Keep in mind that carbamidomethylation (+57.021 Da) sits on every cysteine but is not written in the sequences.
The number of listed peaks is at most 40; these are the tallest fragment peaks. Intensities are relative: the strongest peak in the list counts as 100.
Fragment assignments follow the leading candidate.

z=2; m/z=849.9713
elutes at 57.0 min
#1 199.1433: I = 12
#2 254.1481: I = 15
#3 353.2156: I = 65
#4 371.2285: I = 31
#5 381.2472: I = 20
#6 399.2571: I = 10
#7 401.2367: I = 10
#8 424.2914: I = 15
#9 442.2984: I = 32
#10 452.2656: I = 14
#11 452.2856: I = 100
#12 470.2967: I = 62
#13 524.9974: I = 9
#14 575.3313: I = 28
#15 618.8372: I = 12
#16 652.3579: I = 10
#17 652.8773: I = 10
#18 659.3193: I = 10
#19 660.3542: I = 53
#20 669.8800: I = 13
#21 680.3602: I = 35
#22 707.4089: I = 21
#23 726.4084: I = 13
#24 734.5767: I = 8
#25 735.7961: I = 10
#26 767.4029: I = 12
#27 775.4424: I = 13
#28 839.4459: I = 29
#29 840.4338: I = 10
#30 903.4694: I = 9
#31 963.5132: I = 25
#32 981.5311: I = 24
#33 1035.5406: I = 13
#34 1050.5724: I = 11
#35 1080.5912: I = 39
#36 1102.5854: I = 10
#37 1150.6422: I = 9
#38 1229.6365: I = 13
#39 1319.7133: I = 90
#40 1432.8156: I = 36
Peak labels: b2 199.14 | internal-VVTA 371.23 | b4-H2O 381.25 | b4 399.26 | internal-LVST 401.24 | a5 442.30 | b5-H2O 452.29 | b5 470.30 | b8-H2O 707.41 | b9 840.43 | b11 1050.57 | y12 1229.64 | b14-H2O 1319.71 | b15-H2O 1432.82
Top hit: VVVTAPASDPLVSTLVM
How sure: 90%
PTMs: none; Calculated mass: 1697.9274 Da; Mass error: +0.4 ppm; Matched intensity: 48%; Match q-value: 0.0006; Protein match: Glutamine--fructose-6-phosphate aminotransferase [isomerizing] (glmS, Q9ABV2); Taxon: Caulobacter vibrioides; Observed mass: 1697.928 Da; Peptide ends: one end was not made by the enzyme

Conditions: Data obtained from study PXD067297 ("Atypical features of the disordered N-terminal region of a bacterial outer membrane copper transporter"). The sample was taken from Caulobacter vibrioides NA1000. The sample: strain: NA1000; medium: PYE. Digestion enzyme: trypsin. The data come from timsTOF Pro.